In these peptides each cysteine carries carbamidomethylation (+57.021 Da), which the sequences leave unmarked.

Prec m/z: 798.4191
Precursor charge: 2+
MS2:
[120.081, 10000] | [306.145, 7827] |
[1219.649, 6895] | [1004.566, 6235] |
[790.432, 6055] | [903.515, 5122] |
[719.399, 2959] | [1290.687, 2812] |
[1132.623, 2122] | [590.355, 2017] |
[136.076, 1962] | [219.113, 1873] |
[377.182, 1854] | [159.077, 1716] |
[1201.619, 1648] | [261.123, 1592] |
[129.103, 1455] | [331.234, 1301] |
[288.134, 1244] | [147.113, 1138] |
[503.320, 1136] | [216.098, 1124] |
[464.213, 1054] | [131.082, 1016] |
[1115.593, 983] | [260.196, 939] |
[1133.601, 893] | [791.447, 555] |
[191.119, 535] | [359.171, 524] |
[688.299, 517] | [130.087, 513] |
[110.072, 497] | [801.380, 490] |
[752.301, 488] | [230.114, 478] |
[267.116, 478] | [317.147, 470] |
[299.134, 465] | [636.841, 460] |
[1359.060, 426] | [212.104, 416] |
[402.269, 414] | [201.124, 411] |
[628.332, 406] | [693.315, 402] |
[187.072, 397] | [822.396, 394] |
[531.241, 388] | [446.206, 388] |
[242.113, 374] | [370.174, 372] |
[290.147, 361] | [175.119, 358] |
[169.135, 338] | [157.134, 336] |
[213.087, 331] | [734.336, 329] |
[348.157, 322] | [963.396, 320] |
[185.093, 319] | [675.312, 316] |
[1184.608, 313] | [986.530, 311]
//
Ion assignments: immonium F (120.08) | y1-H2O (129.10) | y1-NH3 (130.09) | a2 (131.08) | y1 (147.11) | b2 (159.08) | internal AF-CO (191.12) | internal QT-H2O (212.10) | internal SQ (216.10) | internal AF (219.11) | internal QT (230.11) | y2 (260.20) | b3-H2O (288.13) | internal AFA (290.15) | internal SQT-H2O (299.13) | b3 (306.15) | internal SQT (317.15) | y3 (331.23) | b4-H2O (359.17) | b4 (377.18) | y4 (402.27) | b5-H2O (446.21) | b5 (464.21) | y5 (503.32) | y6 (590.36) | y13-H2O++ (636.84) | b7-H2O (675.31) | b7 (693.32) | y7 (719.40) | y8 (790.43) | y9 (903.52) | y10 (1004.57) | y11-NH3 (1115.59) | y11 (1132.62) | y12 (1219.65) | y13 (1290.69)
Rank 1: SAFASQTLAESTAALK
Assignment confidence: 0.99
Other possibilities: none
Mods: none
Elemental formula: C69H114N18O25
Calculated monoisotopic mass: 1594.8203 Da
Precursor mass error: +2.1 ppm
Intensity explained: 83%
Cleavages seen: 14 of 15
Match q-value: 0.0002
From protein: Sec20 C-terminal domain-containing protein (SMACR_00227, A0A8S9A6P4)
Organism: Sordaria macrospora
Precursor neutral mass: 1594.824 Da
Order not shown by the fragments: S1-A2

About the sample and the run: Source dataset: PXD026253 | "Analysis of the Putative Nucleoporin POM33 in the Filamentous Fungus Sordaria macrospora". The sample comes from Sordaria macrospora. Recorded for this sample: material: mycelium; medium: biomalt maize medium (BMM), liquid; time: 3 days growth; extract: anti-TagRFP-T pulldown, in-gel tryptic digest. Proteolysis: trypsin. The peptides were measured on Q Exactive HF. The peak lists were processed by MaxQuant, which moves fragments of known charge to their 1+ m/z.